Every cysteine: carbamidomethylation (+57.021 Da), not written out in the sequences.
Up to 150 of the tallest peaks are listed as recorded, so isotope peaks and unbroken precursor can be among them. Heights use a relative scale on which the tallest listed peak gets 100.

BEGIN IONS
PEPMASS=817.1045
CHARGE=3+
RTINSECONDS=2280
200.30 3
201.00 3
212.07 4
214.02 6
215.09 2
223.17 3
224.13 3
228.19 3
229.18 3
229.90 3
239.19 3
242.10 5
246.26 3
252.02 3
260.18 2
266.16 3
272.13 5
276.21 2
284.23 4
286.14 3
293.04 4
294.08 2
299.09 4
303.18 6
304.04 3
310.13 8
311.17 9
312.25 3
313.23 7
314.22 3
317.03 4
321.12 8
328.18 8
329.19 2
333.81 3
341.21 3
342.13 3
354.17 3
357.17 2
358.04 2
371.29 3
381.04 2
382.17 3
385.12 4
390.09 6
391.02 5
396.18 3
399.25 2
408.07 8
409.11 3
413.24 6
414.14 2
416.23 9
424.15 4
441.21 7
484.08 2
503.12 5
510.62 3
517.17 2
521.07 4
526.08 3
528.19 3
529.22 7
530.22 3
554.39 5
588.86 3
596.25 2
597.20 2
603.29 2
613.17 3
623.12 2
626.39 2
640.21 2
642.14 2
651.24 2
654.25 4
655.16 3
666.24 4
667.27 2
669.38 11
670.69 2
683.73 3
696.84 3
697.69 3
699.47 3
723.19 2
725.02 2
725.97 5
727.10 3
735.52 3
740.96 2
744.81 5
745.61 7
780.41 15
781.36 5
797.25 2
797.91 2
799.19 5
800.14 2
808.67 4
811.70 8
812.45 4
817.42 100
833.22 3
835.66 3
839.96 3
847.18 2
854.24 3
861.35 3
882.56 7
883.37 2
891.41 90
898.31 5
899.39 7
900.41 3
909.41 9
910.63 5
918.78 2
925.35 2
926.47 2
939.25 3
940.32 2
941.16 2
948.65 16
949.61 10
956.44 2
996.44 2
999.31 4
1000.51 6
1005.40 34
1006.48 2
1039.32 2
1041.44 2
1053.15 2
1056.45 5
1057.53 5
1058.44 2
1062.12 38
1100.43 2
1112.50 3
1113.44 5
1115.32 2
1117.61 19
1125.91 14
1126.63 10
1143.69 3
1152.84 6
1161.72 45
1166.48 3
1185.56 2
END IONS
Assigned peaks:
y3 +GAR 303.18
y4 +L 416.23
y8 780.41
y9 +E 909.41
y11 +EF 1185.56
y16++ 891.41
y17++ +D 948.65
y18++ +I 1005.40
y20++ +QL 1125.91
b3 +KAQ 328.18
b4 +L 441.21
b5 +I 554.39
b6 +D 669.38
b3-H2O 310.13
b3-NH3 311.17
y8 isotope 781.36
Best candidate: KAQLIDVREPNEFEGGHILGAR [99%]
Elemental formula: C107H173N33O33 | Calculated mass: 2448.2874 Da | Error: +1.8 ppm | Intensity explained: 28% | Cleavages seen: 10 of 21 | Order taken from the database: K1-A2, V7-N11, E12-F13, G15-I18, G20-R22

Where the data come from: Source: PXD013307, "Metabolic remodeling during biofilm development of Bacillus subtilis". The analysed material came from Bacillus subtilis subsp. subtilis NCIB 3610 = ATCC 6051 = DSM 10. Sample conditions: strain: NCIB 3610; material: pellicle biofilm cells; time: 28 h. Digested with trypsin. Fragmentation by HCD. Low-resolution MS/MS; allow 0.5 m/z on fragment masses.